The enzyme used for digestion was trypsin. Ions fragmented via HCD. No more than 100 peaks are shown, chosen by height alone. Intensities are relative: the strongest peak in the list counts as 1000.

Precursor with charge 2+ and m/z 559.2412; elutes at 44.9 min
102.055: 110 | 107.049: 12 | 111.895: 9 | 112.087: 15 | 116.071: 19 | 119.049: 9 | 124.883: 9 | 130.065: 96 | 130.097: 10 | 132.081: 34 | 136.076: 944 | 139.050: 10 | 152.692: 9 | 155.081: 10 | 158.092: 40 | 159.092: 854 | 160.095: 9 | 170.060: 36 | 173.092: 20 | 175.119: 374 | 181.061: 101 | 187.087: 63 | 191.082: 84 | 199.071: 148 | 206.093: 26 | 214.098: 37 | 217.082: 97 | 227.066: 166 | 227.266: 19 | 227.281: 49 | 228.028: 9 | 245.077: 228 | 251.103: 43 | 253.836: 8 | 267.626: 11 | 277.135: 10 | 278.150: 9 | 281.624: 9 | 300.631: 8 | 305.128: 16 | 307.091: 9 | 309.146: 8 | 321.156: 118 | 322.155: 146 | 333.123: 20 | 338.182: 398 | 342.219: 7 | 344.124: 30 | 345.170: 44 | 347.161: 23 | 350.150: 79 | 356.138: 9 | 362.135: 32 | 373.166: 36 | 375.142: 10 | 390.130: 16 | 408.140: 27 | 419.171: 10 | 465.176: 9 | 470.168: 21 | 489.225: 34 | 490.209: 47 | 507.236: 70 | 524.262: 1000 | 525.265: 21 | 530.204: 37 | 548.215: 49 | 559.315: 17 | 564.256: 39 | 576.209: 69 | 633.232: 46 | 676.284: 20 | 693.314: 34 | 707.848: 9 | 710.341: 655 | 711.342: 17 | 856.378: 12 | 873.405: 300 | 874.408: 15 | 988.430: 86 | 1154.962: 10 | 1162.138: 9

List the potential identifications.
EDYWWYR
Est. probability: 0.99

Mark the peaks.
102.055 = a1; 112.087 = imm(R-NH3); 136.076 = imm(Y); 158.092 = y1-NH3; 159.092 = imm(W); 160.095 = imm(W) iso1; 175.119 = y1; 217.082 = a2; 227.066 = b2-H2O; 245.077 = b2; 321.156 = y2-NH3; 322.155 = int(YW-CO); 338.182 = y2; 345.170 = int(WW-CO); 347.161 = y4-NH3²⁺; 350.150 = int(YW); 373.166 = int(WW); 390.130 = b3-H2O; 408.140 = b3; 465.176 = int(DYW); 507.236 = y3-NH3; 524.262 = y3; 525.265 = y3 iso1; 576.209 = b4-H2O; 693.314 = y4-NH3; 710.341 = y4; 711.342 = y4 iso1; 856.378 = y5-NH3; 873.405 = y5; 874.408 = y5 iso1; 988.430 = y6

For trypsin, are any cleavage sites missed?
No, none.